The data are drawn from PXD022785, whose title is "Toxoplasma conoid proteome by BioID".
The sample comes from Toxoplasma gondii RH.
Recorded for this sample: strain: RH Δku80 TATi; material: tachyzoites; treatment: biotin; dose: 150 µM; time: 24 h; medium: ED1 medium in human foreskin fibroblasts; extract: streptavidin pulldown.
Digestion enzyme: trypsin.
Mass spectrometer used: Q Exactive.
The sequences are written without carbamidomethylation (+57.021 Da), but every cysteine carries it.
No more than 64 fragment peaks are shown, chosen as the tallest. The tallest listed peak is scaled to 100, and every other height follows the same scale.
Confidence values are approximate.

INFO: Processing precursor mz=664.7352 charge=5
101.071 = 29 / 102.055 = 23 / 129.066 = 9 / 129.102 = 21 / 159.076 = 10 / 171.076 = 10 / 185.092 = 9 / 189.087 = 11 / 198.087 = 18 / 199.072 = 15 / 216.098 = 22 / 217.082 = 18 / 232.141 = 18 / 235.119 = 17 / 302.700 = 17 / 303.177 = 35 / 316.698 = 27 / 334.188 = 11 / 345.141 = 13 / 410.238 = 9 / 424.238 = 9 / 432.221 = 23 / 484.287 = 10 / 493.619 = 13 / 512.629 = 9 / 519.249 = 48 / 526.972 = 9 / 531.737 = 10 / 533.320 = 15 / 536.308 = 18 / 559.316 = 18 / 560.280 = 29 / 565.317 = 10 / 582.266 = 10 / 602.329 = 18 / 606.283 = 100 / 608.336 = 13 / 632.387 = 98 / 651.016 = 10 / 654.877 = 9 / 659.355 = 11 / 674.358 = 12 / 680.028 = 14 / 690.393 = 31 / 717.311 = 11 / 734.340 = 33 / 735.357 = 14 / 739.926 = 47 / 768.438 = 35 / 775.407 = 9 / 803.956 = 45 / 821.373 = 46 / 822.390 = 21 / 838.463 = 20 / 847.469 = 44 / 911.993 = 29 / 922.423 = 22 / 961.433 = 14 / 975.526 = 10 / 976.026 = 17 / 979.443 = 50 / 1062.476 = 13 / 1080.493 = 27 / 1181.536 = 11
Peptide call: LGKPHVPPAKPADAVGASEQSTTTGTSQSSEAGR, 0.99
Formula: C138H227N43O52
Calculated mass: 3318.6440 Da
Error: -1.3 ppm
Organism: Toxoplasma gondii
Peak labels: {"imm. Q": 101.071, "imm. E": 102.055, "GA internal": 129.066, "AS internal": 159.076, "ST-H2O internal": 171.076, "ST internal": 189.087, "QS-H2O internal": 198.087, "SE-H2O internal": 199.072, "QS internal": 216.098, "SE internal": 217.082, "y2": 232.141, "PH internal": 235.119, "y3": 303.177, "b6^2": 316.698, "PHV internal": 334.188, "SEQ internal": 345.141, "y4": 432.221, "b15^3": 493.619, "b16^3": 512.629, "y5": 519.249, "b5": 533.320, "b17^3": 536.308, "b18^3": 565.317, "y12-H2O^2": 582.266, "y6": 606.283, "b19^3": 608.336, "b6": 632.387, "b20^3": 651.016, "b13^2": 654.877, "b21^3": 680.028, "b14^2": 690.393, "y7-NH3": 717.311, "y7": 734.340, "b15^2": 739.926, "b16^2": 768.438, "b17^2": 803.956, "y8": 821.373, "b18-H2O^2": 838.463, "b18^2": 847.469, "b19^2": 911.993, "y9": 922.423, "y10-H2O": 961.433, "b20^2": 976.026, "y10": 979.443, "y11-H2O": 1062.476, "y11": 1080.493, "y12": 1181.536}